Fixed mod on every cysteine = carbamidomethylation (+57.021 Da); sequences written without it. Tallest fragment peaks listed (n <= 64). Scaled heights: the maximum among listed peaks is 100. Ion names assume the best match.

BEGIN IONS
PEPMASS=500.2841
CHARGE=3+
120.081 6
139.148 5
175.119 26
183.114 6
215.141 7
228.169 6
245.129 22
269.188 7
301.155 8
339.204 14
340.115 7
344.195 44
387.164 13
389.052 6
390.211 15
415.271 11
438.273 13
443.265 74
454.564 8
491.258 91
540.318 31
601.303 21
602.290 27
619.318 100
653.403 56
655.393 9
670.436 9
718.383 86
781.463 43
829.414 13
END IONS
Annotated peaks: 175.12 (y1 +R), 390.21 (y3 +SQ), 491.26 (y4 +T), 619.32 (y5 +Q), 718.38 (y6 +V), 344.20 (b3 +VPF), 443.27 (b4 +V), 540.32 (b5 +P), 653.40 (b6 +L), 781.46 (b7 +Q), 601.30 (y5-18), 602.29 (y5-17), 301.16 (y5-18(2+)), 829.41 (y7-17), 415.27 (a4), 245.13 (int(PF)), 339.20 (int(PLQ)), 438.27 (int(VPLQ)), 120.08 (imm(F))
Candidate: VPFVPLQVQTSQR - strong, 95%
PTMs: none
Molecular formula: C68H111N19O19
Calculated mass: 1497.8304 Da
Precursor error: +0.1 ppm
Cleavages seen: 9 of 12
Protein: 5'-3' exoribonuclease 1 (LOC113502334, A0A7E5WHN5)
Protein's organism: Trichoplusia ni
Observed mass: 1497.830 Da

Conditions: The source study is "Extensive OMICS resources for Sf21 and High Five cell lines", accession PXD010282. The study's record names Spodoptera frugiperda and Trichoplusia ni. Conditions of this sample: strain: High Five; material: cells; extract: tryptic peptides, high pH reversed-phase prefractionated; method: MaxQuant Andromeda peak list, HCD FTMS. Proteins were proteolysed with trypsin. The peak lists were processed by MaxQuant, which moves fragments of known charge to their 1+ m/z.